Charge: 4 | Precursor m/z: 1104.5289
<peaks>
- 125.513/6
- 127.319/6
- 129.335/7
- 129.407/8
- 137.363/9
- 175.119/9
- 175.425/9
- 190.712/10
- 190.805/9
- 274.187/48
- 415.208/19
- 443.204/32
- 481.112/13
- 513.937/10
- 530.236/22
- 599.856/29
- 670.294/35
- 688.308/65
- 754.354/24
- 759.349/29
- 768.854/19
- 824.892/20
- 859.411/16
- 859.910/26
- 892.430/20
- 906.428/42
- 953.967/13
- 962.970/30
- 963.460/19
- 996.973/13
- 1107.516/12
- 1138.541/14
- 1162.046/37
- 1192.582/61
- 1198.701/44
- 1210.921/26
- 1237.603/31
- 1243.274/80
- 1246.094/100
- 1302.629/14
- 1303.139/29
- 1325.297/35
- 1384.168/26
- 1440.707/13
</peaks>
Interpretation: ASFHSGTPPPFGGASHLYIPAPPHHHPHHHAPQQHQMDVR
ID confidence: probable, 90%
Molecular formula: C199H280N64O51S; Calculated monoisotopic mass: 4414.1005 Da; Explained intensity: 65%; Bond coverage: 13 of 39; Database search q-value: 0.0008; Measured neutral mass: 4414.086 Da; Order not shown by the fragments: A1-H4, G6-T7, P8-H16, P20-A21, P22-H26, P27-A31, P32-Q34, H35-D38
Assignments:
- y1, 175.119
- y2, 274.187
- y9, 1138.541
- y14++, 859.411
- y19++, 1162.046
- y21++, 1246.094
- y22++, 1302.629
- y23++, 1384.168
- y24++, 1440.707
- y33+++, 1243.274
- b4, 443.204
- b5, 530.236
- b7, 688.308
- b17++, 824.892
- b18++, 906.428
- b19++, 962.970
- b34+++, 1210.921
- b7-H2O, 670.294
- b16-H2O++, 759.349
- b19-H2O++, 953.967
- a4, 415.208
- y14++ isotope, 859.910
- y22++ isotope, 1303.139

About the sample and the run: Digestion enzyme: trypsin. The mass spectrometer was Orbitrap Fusion.